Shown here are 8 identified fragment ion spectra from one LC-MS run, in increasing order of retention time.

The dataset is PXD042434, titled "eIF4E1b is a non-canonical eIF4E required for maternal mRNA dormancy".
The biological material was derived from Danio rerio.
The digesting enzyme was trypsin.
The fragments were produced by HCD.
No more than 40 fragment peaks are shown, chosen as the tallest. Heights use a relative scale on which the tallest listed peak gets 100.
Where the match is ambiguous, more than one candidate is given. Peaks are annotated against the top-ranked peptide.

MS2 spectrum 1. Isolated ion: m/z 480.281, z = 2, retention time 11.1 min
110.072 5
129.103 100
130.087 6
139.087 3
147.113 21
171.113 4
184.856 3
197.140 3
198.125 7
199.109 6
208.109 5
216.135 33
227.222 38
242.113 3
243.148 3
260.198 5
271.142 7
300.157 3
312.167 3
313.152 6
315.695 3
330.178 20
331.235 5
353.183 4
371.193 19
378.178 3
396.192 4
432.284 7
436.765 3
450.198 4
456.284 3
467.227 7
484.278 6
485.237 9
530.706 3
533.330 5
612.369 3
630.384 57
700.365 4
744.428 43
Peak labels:
- 129.10: y1-H2O
- 130.09: y1-NH3
- 147.11: y1
- 198.13: b2-H2O
- 199.11: b2-NH3
- 216.14: b2
- 243.15: int. KN
- 260.20: y2
- 300.16: int. PTT
- 312.17: b3-H2O
- 313.15: b3-NH3
- 315.70: y6^2
- 330.18: b3
- 331.24: y3
- 371.19: int. PTTA
- 432.28: y4
- 436.77: y8^2
- 484.28: int. PTTAI
- 533.33: y5
- 612.37: y6-H2O
- 630.38: y6
- 700.37: b7
- 744.43: y7
Candidate: SKNPTTAIK [confident, 99%]
Matched intensity: 78% | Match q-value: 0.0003 | Protein match: Large ribosomal subunit protein eL6 (rpl6, Q567N5) | Measured neutral mass: 958.547 Da

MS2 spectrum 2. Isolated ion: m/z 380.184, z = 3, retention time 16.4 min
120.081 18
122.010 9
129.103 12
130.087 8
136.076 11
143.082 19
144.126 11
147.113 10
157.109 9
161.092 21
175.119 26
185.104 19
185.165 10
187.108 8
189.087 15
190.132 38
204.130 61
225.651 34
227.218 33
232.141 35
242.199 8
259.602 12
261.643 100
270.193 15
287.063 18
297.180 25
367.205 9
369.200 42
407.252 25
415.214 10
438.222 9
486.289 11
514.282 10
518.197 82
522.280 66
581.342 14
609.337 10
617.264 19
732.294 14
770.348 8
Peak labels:
- 157.11: y1-H2O
- 175.12: y1
- 185.10: y3^2
- 204.13: b3^2
- 232.14: y2
- 242.20: a2
- 259.60: y4^2
- 261.64: b4^2
- 270.19: b2
- 287.06: int. C[+45.9877]H
- 369.20: y3
- 407.25: b3
- 518.20: y4
- 522.28: b4
- 617.26: y5
- 732.29: y6
- 770.35: b6
Candidate: RLHDVC[+45.9877]HGR [probable, 90%]
Protein match: F-box only protein 21 (fbxo21, A0A8N7T7V0) | Measured neutral mass: 1137.530 Da

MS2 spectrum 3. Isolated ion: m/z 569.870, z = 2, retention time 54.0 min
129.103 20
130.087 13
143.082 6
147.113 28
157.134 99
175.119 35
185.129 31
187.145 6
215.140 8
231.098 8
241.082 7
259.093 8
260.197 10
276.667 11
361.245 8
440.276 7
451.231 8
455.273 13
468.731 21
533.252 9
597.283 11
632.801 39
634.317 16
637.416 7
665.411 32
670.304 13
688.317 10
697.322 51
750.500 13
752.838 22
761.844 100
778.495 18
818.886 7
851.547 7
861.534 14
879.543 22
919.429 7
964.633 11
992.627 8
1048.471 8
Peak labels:
- 129.10: y1-H2O
- 130.09: y1-NH3
- 147.11: y1
- 260.20: y2
- 276.67: b5^2
- 361.25: y3
- 440.28: b8^2
- 455.27: b4
- 637.42: a6
- 665.41: b6
- 750.50: a7
- 778.50: b7
- 851.55: a8
- 861.53: b8-H2O
- 879.54: b8
- 964.63: a9
- 992.63: b9
Candidate: RQGIPIITIK [confident, 99%]
Matched intensity: 31% | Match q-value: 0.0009 | Protein match: Macrophage-capping protein (scinla, A0JMJ1) | Measured neutral mass: 1137.725 Da

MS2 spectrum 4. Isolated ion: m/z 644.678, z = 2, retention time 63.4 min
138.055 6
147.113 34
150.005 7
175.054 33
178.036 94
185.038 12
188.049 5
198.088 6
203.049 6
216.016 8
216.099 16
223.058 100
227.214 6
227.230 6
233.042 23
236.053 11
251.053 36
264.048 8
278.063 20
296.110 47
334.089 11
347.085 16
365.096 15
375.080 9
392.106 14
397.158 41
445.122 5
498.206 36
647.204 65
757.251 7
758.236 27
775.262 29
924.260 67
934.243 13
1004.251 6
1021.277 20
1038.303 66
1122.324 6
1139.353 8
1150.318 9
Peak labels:
- 147.11: y1
- 198.09: int. TN-H2O
- 216.10: int. TN
- 223.06: a2
- 233.04: b2-H2O
- 236.05: int. NC[+45.9877]-CO
- 251.05: b2
- 264.05: int. NC[+45.9877]
- 278.06: int. C[+45.9877]Q
- 296.11: y2
- 347.09: b3-H2O
- 365.10: b3
- 392.11: int. NC[+45.9877]Q
- 397.16: y3
- 498.21: y4
- 647.20: y5
- 757.25: y6-H2O
- 758.24: y6-NH3
- 775.26: y6
- 924.26: y7
- 1021.28: y8-NH3
- 1038.30: y8
- 1122.32: y9-NH3
- 1139.35: y9
Candidate: C[+45.9877]TNC[+45.9877]QC[+45.9877]TTC[+45.9877]K [probable, 90%]
Measured neutral mass: 1287.341 Da

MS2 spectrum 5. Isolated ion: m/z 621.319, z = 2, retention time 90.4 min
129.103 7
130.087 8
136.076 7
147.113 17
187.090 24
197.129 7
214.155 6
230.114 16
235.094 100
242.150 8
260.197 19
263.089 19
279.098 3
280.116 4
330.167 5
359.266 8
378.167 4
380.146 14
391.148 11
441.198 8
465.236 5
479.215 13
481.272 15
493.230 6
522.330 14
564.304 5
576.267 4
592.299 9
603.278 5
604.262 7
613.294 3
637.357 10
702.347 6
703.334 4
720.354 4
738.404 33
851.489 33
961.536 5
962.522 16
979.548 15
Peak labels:
- 129.10: y1-H2O
- 130.09: y1-NH3
- 136.08: Y immonium
- 147.11: y1
- 214.16: int. LQ-CO
- 235.09: a2
- 242.15: int. LQ
- 260.20: y2
- 263.09: b2
- 279.10: int. DY
- 330.17: int. LTD
- 359.27: y3
- 378.17: int. DYV
- 380.15: int. TDY
- 391.15: b3
- 479.22: int. TDYV
- 481.27: y8-H2O^2
- 493.23: int. LTDY
- 522.33: y4
- 637.36: y5
- 738.40: y6
- 851.49: y7
- 961.54: y8-H2O
- 962.52: y8-NH3
- 979.55: y8
Candidate: C[+45.9877]LQLTDYVIK [probable, 90%]
Protein match: Large ribosomal subunit protein eL14 (rpl14, Q6DRN7) | Measured neutral mass: 1240.623 Da

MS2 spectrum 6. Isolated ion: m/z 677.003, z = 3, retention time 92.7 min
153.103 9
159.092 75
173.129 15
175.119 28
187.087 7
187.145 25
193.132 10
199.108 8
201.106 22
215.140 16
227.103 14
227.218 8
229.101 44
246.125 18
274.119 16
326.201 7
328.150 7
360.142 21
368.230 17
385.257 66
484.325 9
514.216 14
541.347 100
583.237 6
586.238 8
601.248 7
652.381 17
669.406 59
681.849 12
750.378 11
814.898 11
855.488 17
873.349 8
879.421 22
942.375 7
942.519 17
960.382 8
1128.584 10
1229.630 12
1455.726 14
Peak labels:
- 159.09: W immonium
- 175.12: y1
- 187.15: a2
- 193.13: y3^2
- 199.11: int. TP
- 201.11: int. PM-CO
- 215.14: b2
- 227.10: int. PE
- 229.10: int. PM
- 246.13: int. SW-CO
- 274.12: int. SW
- 328.15: int. PET
- 360.14: int. PMM
- 368.23: y3-NH3
- 385.26: y3
- 484.33: y4
- 514.22: int. PETGE
- 541.35: y5
- 586.24: int. PMMPE
- 601.25: int. PETGES
- 652.38: y6-NH3
- 669.41: y6
- 855.49: y7
- 942.52: y8
- 1128.58: y10
- 1229.63: y11
- 1455.73: y13
Candidate: ITPMMPETGESWQGVPLR [confident, 99%]
Matched intensity: 84% | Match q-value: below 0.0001 | Protein match: Vitellogenin 3, phosvitinless isoform X1 (vtg3, A0AC58GPD5) | Measured neutral mass: 2027.987 Da

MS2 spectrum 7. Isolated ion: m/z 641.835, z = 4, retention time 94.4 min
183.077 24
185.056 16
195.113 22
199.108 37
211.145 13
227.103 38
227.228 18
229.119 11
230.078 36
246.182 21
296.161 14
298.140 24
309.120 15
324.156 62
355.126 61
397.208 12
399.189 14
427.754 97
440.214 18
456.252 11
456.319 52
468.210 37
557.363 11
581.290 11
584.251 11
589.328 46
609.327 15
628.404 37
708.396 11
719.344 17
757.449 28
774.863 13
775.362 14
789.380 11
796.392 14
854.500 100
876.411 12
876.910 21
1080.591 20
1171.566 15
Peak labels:
- 183.08: b2-H2O
- 195.11: int. PP
- 199.11: int. PT
- 211.15: int. PI
- 227.10: int. EP
- 229.12: int. DL
- 246.18: y2
- 296.16: int. PTP
- 298.14: int. PEA
- 324.16: int. PPE
- 355.13: b4-H2O
- 399.19: int. PEAT
- 427.75: y8^2
- 456.32: y4
- 468.21: b5-H2O
- 557.36: y5
- 581.29: b6-H2O
- 589.33: y11^2
- 609.33: int. PEATPI
- 628.40: y6
- 757.45: y7
- 854.50: y8
- 1080.59: y10
- 1171.57: b11-H2O
Candidate: EAGDLLDAFKEPTPPEPEATPIVK [probable, 90%]
Matched intensity: 76% | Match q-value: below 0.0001 | Protein match: Eukaryotic translation initiation factor 4 gamma 1-like isoform X1 (eif4g1b, A0AC58HE06) | Measured neutral mass: 2563.311 Da

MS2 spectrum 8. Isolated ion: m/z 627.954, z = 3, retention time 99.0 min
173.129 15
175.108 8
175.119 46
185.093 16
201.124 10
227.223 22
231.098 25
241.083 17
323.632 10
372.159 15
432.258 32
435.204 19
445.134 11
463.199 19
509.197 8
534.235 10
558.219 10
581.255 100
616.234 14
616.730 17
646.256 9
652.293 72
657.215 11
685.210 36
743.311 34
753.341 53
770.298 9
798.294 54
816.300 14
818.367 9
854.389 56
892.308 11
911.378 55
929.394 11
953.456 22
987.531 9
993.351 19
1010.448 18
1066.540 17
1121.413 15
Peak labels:
- 173.13: int. VT-CO
- 175.12: y1
- 201.12: int. VT
- 231.10: a2
- 241.08: b2-H2O
- 432.26: y4
- 445.13: int. GC[+45.9877]TH
- 581.26: y5
- 652.29: y6
- 685.21: b6-H2O
- 753.34: y7
- 798.29: b7-H2O
- 816.30: b7
- 854.39: y8
- 911.38: b8-H2O
- 929.39: b8
- 953.46: y9
- 1010.45: b9-H2O
- 1066.54: y10
Candidate: EEGC[+45.9877]THLLVTTAC[+45.9877]GSLR [probable, 90%]
Protein match: S-methyl-5'-thioadenosine phosphorylase (mtap, Q7ZV22) | Measured neutral mass: 1880.840 Da